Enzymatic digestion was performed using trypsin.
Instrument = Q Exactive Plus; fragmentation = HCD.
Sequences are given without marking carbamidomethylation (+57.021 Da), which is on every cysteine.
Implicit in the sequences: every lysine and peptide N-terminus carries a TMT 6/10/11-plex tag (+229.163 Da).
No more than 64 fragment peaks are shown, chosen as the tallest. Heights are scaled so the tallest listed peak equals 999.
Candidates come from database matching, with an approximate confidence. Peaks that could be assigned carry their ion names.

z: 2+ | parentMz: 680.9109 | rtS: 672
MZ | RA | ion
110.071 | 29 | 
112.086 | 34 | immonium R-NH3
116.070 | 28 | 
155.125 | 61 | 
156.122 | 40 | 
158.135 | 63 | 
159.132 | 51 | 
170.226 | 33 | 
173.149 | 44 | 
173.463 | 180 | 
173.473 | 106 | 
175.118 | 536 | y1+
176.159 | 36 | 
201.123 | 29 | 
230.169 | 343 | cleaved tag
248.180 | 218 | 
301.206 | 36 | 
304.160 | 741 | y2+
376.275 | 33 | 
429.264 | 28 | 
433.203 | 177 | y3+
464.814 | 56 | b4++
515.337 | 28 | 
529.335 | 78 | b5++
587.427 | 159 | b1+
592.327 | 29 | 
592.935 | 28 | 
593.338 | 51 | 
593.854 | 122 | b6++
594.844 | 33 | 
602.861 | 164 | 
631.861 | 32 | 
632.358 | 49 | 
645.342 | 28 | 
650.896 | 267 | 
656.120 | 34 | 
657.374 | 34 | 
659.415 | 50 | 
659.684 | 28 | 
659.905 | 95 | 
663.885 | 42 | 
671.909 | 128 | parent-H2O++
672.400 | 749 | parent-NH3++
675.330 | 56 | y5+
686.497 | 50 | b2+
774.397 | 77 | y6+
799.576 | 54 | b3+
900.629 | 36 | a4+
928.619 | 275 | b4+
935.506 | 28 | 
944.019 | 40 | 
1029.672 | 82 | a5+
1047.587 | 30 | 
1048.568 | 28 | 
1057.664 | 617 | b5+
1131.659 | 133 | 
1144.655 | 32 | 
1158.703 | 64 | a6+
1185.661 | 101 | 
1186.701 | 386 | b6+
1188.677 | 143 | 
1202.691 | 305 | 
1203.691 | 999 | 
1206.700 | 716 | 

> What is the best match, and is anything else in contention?
KVLEEER [99%]